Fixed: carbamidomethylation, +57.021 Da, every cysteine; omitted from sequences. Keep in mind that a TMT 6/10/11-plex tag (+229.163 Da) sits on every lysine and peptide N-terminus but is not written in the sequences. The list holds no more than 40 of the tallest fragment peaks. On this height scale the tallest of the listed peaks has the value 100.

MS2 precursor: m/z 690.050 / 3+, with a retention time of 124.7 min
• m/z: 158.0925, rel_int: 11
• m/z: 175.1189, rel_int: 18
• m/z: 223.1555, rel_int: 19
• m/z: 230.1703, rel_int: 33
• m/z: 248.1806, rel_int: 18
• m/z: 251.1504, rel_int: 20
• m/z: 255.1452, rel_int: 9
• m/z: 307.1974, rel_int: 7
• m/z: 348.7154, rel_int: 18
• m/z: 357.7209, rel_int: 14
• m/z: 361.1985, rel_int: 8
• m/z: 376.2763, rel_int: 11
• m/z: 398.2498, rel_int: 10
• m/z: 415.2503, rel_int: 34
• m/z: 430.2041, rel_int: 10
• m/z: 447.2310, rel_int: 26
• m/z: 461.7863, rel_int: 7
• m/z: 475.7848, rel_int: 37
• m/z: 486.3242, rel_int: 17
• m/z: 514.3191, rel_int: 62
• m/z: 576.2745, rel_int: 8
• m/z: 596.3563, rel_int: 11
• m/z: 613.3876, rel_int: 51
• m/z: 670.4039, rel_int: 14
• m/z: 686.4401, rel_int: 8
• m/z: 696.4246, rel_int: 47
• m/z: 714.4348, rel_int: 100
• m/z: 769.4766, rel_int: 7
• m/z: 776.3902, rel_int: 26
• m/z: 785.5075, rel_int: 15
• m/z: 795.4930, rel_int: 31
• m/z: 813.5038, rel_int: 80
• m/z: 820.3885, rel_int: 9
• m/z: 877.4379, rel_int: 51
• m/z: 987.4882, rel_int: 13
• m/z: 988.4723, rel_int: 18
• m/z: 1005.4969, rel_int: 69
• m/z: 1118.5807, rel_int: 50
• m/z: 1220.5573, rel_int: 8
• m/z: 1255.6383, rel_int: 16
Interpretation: GQVVTVHLQTSLENGTR (almost certain)
Molecular formula: C85[13C]4H151N26[15N]O29; Calculated monoisotopic mass: 2067.1276 Da; Explained intensity: 86%; Bonds covered: 12 of 16; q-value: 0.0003; Species: Homo sapiens; Measured neutral mass: 2067.128 Da; Residues whose order the peaks leave open: G1-Q2, S11-L12, N14-T16
Identified fragments:
714.4348	b5
813.5038	b6
1005.4969	y9
514.3191	b3
613.3876	b4
877.4379	y8
1118.5807	y10
696.4246	b5-H2O
475.7848	b7++
415.2503	b2
230.1703	cleaved tag
795.4930	b6-H2O
447.2310	y4
776.3902	y7
251.1504	internal-HL
223.1555	internal-HL-CO
988.4723	y9-NH3
175.1189	y1
486.3242	a3
1255.6383	y11
785.5075	a6
987.4882	y9-H2O
596.3563	b9++
158.0925	y1-NH3
430.2041	y4-NH3
576.2745	y5
686.4401	a5

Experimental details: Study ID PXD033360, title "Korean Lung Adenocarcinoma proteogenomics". The sample under study is from Homo sapiens. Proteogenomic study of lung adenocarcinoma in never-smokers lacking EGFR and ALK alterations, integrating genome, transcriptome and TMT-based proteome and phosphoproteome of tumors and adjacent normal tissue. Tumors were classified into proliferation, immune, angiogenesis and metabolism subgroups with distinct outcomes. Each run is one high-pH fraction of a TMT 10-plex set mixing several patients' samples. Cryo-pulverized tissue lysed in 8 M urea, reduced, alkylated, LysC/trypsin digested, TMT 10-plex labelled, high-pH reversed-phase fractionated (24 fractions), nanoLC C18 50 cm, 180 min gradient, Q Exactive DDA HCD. Sample details: material: lung tissue; clinical group: never-smoker lung adenocarcinoma without EGFR or ALK alteration; extract: tryptic peptides, high-pH reversed-phase fraction, global proteome; fraction: 22. The sample was digested using trypsin. Mass spectrometer Q Exactive, fragmentation HCD.